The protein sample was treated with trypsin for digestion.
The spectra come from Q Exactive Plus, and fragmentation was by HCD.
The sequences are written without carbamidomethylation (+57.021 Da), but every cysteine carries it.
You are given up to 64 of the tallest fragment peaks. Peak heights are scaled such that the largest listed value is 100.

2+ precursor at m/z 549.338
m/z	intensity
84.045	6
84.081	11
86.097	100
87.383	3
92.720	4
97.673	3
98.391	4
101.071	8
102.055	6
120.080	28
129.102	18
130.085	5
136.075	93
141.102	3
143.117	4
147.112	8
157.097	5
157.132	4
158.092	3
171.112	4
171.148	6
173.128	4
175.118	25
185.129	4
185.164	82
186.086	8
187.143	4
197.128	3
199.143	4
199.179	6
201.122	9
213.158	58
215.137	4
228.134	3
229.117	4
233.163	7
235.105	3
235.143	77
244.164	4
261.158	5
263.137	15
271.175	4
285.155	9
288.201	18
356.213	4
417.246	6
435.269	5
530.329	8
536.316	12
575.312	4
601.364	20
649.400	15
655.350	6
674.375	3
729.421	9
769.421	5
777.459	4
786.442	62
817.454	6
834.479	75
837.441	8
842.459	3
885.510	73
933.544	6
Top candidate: LVVGQALELR - 99%
Calculated mass: 1096.6604 Da
Backbone bonds with an ion: 8 of 9
Residues the ladder does not order: L1-V2
Annotation: 84.045 = Imm-E-H2O, 86.097 = Imm-L/I, 101.071 = Imm-Q, 102.055 = Imm-E, 129.102 = internal-VG-CO, 157.097 = internal-VG, 157.132 = internal-AL-CO, 158.092 = y1-NH3, 171.148 = internal-VV-CO, 175.118 = y1, 185.129 = internal-AL, 185.164 = a2, 186.086 = internal-GQ, 199.143 = internal-VV, 213.158 = b2, 271.175 = y2-NH3, 285.155 = internal-VGQ, 288.201 = y2, 356.213 = y6-H2O²⁺, 417.246 = y3, 530.329 = y4, 601.364 = y5, 729.421 = y6, 769.421 = y7-NH3, 786.442 = y7, 885.510 = y8
Likely also present: YVGQLTFIR, charge 2, m/z 548.81; its peaks: 263.137 = b2, 435.269 = y3, 536.316 = y4, 649.400 = y5, 777.459 = y6, 834.479 = y7, 933.544 = y8